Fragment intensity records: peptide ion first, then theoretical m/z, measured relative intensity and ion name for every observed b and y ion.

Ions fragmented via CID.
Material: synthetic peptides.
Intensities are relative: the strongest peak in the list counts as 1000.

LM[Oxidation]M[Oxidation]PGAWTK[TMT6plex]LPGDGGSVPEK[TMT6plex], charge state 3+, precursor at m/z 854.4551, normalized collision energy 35
    261.127:34 = b2
    301.689:11 = y3++
    376.276:112 = y1
    408.162:90 = b3
    423.250:11 = y6++
    505.215:34 = b4
    509.274:22 = y8++
    537.785:11 = y9++
    562.236:34 = b5
    586.311:281 = y10++
    602.371:854 = y3
    633.273:90 = b6
    639.333:124 = b9++
    642.854:79 = y11++
    695.875:292 = b10++
    701.440:101 = y4
    744.401:67 = b11++
    772.912:90 = b12++
    788.472:90 = y5
    819.353:1000 = b7
    821.482:247 = y12++
    830.425:214 = b13++
    845.493:146 = y6
    858.936:11 = b14++
    872.006:202 = y13++
    887.447:56 = b15++
    902.514:247 = y7
    920.400:34 = b8
    930.963:112 = b16++
    965.046:191 = y14++
    980.497:517 = b17++
    1000.565:56 = y15++
    1017.541:45 = y8
    1029.075:45 = y16++
    1074.563:45 = y9
    1077.602:876 = y17++
    1093.545:56 = b19++
    1151.119:180 = y18++
    1171.616:562 = y10
    1277.658:22 = b9
    1284.700:56 = y11
    1390.742:135 = b10

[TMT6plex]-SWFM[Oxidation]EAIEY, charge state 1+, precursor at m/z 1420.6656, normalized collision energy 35
    503.282:70 = b2
    650.350:150 = b3
    797.385:70 = b4
    926.428:260 = b5
    997.465:550 = b6
    1104.471:10 = y8
    1110.549:890 = b7
    1239.592:1000 = b8

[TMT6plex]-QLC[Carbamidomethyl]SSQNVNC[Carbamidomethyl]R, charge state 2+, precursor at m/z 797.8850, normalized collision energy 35
    331.656:70 = y5++
    335.150:80 = y2
    358.229:980 = b1
    439.201:50 = y7++
    449.193:160 = y3
    471.313:290 = b2
    482.717:30 = y8++
    548.261:150 = y4
    562.732:40 = y9++
    619.274:60 = y10++
    631.344:440 = b3
    662.304:290 = y5
    718.376:440 = b4
    790.362:70 = y6
    805.408:70 = b5
    877.394:210 = y7
    933.466:460 = b6
    964.427:380 = y8
    1047.509:270 = b7
    1124.457:920 = y9
    1146.578:720 = b8
    1237.541:1000 = y10
    1260.620:200 = b9
    1420.651:330 = b10

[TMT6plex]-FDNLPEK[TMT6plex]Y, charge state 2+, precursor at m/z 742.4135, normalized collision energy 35
    377.239:110 = b1
    492.266:800 = b2
    539.339:340 = y2
    606.308:410 = b3
    651.877:700 = b7++
    668.382:50 = y3
    719.393:620 = b4
    765.434:1000 = y4
    816.445:20 = b5
    878.518:170 = y5
    945.488:230 = b6
    992.561:600 = y6
    1107.588:170 = y7

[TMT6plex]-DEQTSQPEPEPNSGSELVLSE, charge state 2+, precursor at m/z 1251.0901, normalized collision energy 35
    447.245:10 = y4
    474.240:20 = b2
    602.298:40 = b3
    703.346:60 = b4
    790.378:130 = b5
    833.425:10 = y8
    918.437:1000 = b6
    920.457:40 = y9
    1015.489:20 = b7
    1131.553:290 = y11
    1144.532:680 = b8
    1357.648:430 = y13
    1370.627:490 = b10
    1486.691:10 = y14
    1581.723:50 = b12
    1583.744:580 = y15
    1668.755:20 = b13
    1711.802:60 = y16
    1725.776:10 = b14
    1798.834:30 = y17
    1812.808:20 = b15
    1941.851:30 = b16

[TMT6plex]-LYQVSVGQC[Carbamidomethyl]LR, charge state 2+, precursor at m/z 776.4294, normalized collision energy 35
    288.203:40 = y2
    343.254:520 = b1
    448.234:60 = y3
    459.745:310 = y8++
    506.318:390 = b2
    523.774:40 = y9++
    576.292:80 = y4
    605.306:30 = y10++
    633.314:540 = y5
    634.376:690 = b3
    732.382:280 = y6
    733.445:660 = b4
    819.414:770 = y7
    820.477:550 = b5
    918.483:530 = y8
    919.545:370 = b6
    976.567:120 = b7
    1046.541:510 = y9
    1104.625:190 = b8
    1209.604:1000 = y10
    1264.656:130 = b9
    1377.740:180 = b10

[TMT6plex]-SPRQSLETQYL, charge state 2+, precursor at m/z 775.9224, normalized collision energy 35
    295.165:40 = y2
    317.202:60 = b1
    393.227:20 = b5++
    423.224:10 = y3
    449.769:20 = b6++
    514.290:250 = b7++
    524.271:20 = y4
    564.814:90 = b8++
    570.356:40 = b3
    617.825:20 = y10++
    628.843:1000 = b9++
    653.314:10 = y5
    698.415:30 = b4
    710.375:930 = b10++
    785.447:10 = b5
    898.531:30 = b6
    1027.573:110 = b7
    1128.621:50 = b8
    1234.643:120 = y10
    1256.680:90 = b9

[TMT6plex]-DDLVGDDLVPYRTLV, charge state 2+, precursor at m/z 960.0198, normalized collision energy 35
    345.197:160 = b1
    460.224:790 = b2
    488.319:20 = y4
    573.308:380 = b3
    595.824:40 = y10++
    651.382:20 = y5
    672.377:320 = b4
    673.869:110 = y12++
    729.398:90 = b5
    730.411:90 = y13++
    748.435:790 = y6
    787.925:10 = y14++
    794.414:160 = b12++
    844.425:1000 = b6
    847.504:140 = y7
    901.480:490 = b14++
    960.588:80 = y8
    1072.536:330 = b8
    1075.615:610 = y9
    1171.604:640 = b9
    1190.642:50 = y10
    1247.663:270 = y11
    1346.731:120 = y12
    1431.720:10 = b11
    1459.816:240 = y13
    1574.842:90 = y14

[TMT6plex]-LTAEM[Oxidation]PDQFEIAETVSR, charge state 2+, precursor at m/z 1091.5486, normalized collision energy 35
    644.382:1000 = b4
    775.431:250 = y7
    791.417:500 = b5
    1003.497:750 = b7
    1179.600:1000 = y10
    1391.680:1000 = y12
    1538.716:250 = y13

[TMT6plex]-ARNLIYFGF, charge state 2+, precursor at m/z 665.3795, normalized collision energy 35
    223.108:50 = y2
    301.207:20 = b1
    342.721:120 = b4++
    370.176:60 = y3
    399.263:290 = b5++
    457.308:30 = b2
    480.795:840 = b6++
    515.279:10 = y8++
    533.239:50 = y4
    554.329:980 = b7++
    571.351:40 = b3
    582.840:1000 = b8++
    684.435:80 = b4
    797.519:400 = b5
    960.583:420 = b6
    1029.552:20 = y8
    1107.651:100 = b7
    1164.673:60 = b8

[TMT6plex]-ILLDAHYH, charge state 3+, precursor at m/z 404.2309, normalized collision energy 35
    156.077:80 = y1
    264.122:1000 = y4++
    319.140:180 = y2
    321.635:200 = y5++
    343.254:120 = b1
    446.776:140 = b6++
    456.199:870 = y3
    527.236:220 = y4
    528.308:130 = b7++
    569.422:160 = b3
    642.263:290 = y5
    684.449:500 = b4
    755.486:90 = b5

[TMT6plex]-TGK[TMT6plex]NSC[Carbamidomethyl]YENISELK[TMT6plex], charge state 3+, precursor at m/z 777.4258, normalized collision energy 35
    331.218:40 = b1
    373.252:20 = b3++
    376.276:240 = y1
    430.274:50 = b4++
    473.790:50 = b5++
    489.360:350 = y2
    531.306:10 = y7++
    553.805:200 = b6++
    612.837:10 = y8++
    618.402:210 = y3
    635.337:180 = b7++
    699.858:690 = b8++
    705.434:1000 = y4
    736.369:10 = y10++
    745.497:70 = b3
    756.880:930 = b9++
    813.422:540 = b10++
    818.518:190 = y5
    856.938:270 = b11++
    859.540:20 = b4
    921.459:560 = b12++
    932.561:260 = y6
    946.572:20 = b5
    972.019:20 = y12++
    978.001:260 = b13++
    1000.530:100 = y13++
    1061.604:90 = y7
    1106.603:10 = b6
    1224.667:50 = y8
    1269.666:20 = b7
    1384.698:20 = y9
    1398.709:30 = b8
    1471.730:20 = y10
    1512.752:20 = b9
    1625.836:10 = b10

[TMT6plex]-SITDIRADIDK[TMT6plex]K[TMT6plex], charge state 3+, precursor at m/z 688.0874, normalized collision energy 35
    317.202:10 = b1
    367.270:40 = y2++
    376.276:20 = y1
    430.286:10 = b2
    458.277:10 = b6++
    481.326:30 = y4++
    531.334:20 = b3
    551.309:90 = b8++
    574.358:20 = y6++
    607.851:10 = b9++
    646.361:810 = b4
    665.364:240 = b10++
    708.951:1000 = y8++
    733.534:220 = y2
    816.988:10 = y10++
    848.561:10 = y3
    873.530:20 = y11++
    961.645:70 = y4
    1101.610:20 = b8
    1329.721:20 = b10